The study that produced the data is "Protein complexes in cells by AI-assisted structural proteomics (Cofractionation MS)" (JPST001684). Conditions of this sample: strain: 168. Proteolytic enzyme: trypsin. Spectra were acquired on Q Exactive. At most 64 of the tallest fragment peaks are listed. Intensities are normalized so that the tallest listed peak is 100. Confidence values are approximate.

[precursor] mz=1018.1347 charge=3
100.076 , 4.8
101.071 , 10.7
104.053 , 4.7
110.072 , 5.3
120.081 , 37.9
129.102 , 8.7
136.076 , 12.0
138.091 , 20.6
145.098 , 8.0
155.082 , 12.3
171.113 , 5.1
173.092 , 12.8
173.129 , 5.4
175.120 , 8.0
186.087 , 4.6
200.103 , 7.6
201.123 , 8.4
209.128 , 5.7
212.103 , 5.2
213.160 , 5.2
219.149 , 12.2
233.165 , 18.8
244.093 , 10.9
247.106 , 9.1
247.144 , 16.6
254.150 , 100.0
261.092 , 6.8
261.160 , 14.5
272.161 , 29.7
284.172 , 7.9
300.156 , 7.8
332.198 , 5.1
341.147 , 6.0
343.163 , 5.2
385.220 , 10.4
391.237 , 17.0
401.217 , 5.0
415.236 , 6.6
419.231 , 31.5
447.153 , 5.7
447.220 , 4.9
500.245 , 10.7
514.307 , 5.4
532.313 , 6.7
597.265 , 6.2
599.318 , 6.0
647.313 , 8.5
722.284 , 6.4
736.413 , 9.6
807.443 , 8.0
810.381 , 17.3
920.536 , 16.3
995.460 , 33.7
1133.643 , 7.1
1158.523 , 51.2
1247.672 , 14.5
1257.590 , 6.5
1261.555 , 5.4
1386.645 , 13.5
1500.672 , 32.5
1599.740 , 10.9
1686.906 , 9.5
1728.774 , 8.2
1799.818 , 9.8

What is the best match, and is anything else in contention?
ATVFIADMEQFAEVNEVYGQYFDTHK
Match probability: 0.99
Competing matches: none found

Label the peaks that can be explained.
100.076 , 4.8 [n/a]
101.071 , 10.7 [Imm-Q]
104.053 , 4.7 [Imm-M]
110.072 , 5.3 [Imm-H]
120.081 , 37.9 [Imm-F]
129.102 , 8.7 [y1-H2O]
136.076 , 12.0 [Imm-Y]
138.091 , 20.6 [n/a]
145.098 , 8.0 [a2]
155.082 , 12.3 [b2-H2O]
171.113 , 5.1 [n/a]
173.092 , 12.8 [b2]
173.129 , 5.4 [int(TV-CO)]
175.120 , 8.0 [n/a]
186.087 , 4.6 [int(GQ)]
200.103 , 7.6 [n/a]
201.123 , 8.4 [int(TV)]
209.128 , 5.7 [n/a]
212.103 , 5.2 [n/a]
213.160 , 5.2 [n/a]
219.149 , 12.2 [int(VF-CO)]
233.165 , 18.8 [int(FI-CO)]
244.093 , 10.9 [int(NE)]
247.106 , 9.1 [n/a]
247.144 , 16.6 [int(VF)]
254.150 , 100.0 [b3-H2O]
261.092 , 6.8 [int(ME)]
261.160 , 14.5 [int(FI)]
272.161 , 29.7 [b3]
284.172 , 7.9 [y2]
300.156 , 7.8 [int(IAD)]
332.198 , 5.1 [int(FIA)]
341.147 , 6.0 [n/a]
343.163 , 5.2 [int(EVN)]
385.220 , 10.4 [y3]
391.237 , 17.0 [a4]
401.217 , 5.0 [b4-H2O]
415.236 , 6.6 [n/a]
419.231 , 31.5 [b4]
447.153 , 5.7 [int(ADME)]
447.220 , 4.9 [n/a]
500.245 , 10.7 [y4]
514.307 , 5.4 [b5-H2O]
532.313 , 6.7 [b5]
597.265 , 6.2 [n/a]
599.318 , 6.0 [n/a]
647.313 , 8.5 [y5]
722.284 , 6.4 [n/a]
736.413 , 9.6 [n/a]
807.443 , 8.0 [n/a]
810.381 , 17.3 [y6]
920.536 , 16.3 [n/a]
995.460 , 33.7 [y8]
1133.643 , 7.1 [n/a]
1158.523 , 51.2 [y9]
1247.672 , 14.5 [n/a]
1257.590 , 6.5 [y10]
1261.555 , 5.4 [n/a]
1386.645 , 13.5 [y11]
1500.672 , 32.5 [y12]
1599.740 , 10.9 [y13]
1686.906 , 9.5 [n/a]
1728.774 , 8.2 [y14]
1799.818 , 9.8 [y15]

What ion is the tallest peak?
Peak m/z 254.150 -> b3-H2O: the first 3 residues (ATV), charge 1+ after loss of water.

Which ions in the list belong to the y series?
y2, y3, y4, y5, y6, y8, y9, y10, y11, y12, y13, y14 and y15.

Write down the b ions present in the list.
b2, b3, b4 and b5.